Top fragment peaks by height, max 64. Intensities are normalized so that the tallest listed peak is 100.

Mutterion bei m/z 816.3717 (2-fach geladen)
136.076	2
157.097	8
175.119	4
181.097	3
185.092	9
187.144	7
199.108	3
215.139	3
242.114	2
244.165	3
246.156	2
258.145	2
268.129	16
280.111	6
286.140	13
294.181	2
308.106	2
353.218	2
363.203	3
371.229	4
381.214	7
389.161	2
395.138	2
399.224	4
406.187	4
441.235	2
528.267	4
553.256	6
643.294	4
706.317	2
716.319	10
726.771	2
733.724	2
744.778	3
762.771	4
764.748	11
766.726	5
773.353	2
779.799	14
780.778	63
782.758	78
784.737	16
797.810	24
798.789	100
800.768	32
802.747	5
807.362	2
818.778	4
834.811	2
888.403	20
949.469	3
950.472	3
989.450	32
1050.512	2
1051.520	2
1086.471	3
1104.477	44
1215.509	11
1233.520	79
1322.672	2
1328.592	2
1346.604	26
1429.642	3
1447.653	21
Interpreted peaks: 175.119 y_1 +R; 246.156 y_2 +A; 406.187 y_3 +C[Carbamidomethyl]; 553.256 y_4 +F; 716.319 y_5 +Y; 888.403 y_7 +AT; 989.450 y_8 +T; 1104.477 y_9 +D; 1233.520 y_10 +E; 1447.653 y_12 +LT; 185.092 b_2 +SP; 399.224 b_4 +LT; 528.267 b_5 +E; 643.294 b_6 +D; 389.161 y_3-NH3; 1086.471 y_9-H2O; 1215.509 y_10-H2O; 1429.642 y_12-H2O; 381.214 b_4-H2O; 157.097 a_2; 371.229 a_4; 807.362 prec-H2O++; 441.235 int. PLTE; 136.076 imm(Y)
Sequences that fit:
1. SPLTEDTATYFC[Carbamidomethyl]AR | 45%
2. SLPTEDTATYFC[Carbamidomethyl]AR | 30%
The peaks leave doubt about the order of one residue pair.
Measured neutral mass: 1630.729 Da

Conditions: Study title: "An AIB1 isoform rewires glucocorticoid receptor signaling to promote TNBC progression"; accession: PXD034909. The biological material was derived from Homo sapiens. The sample: strain: HEK-293T; material: cells; genotype: transient overexpression of murine AIB1 exon 5 skipped isoform (AIB1∆5); time: 24 h after transfection; treatment: pull-down with anti-AIB1 antibody; extract: AIB1 immunoprecipitate. Protein cleavage by trypsin. Precursors were fragmented using HCD; instrument: Orbitrap Fusion Lumos.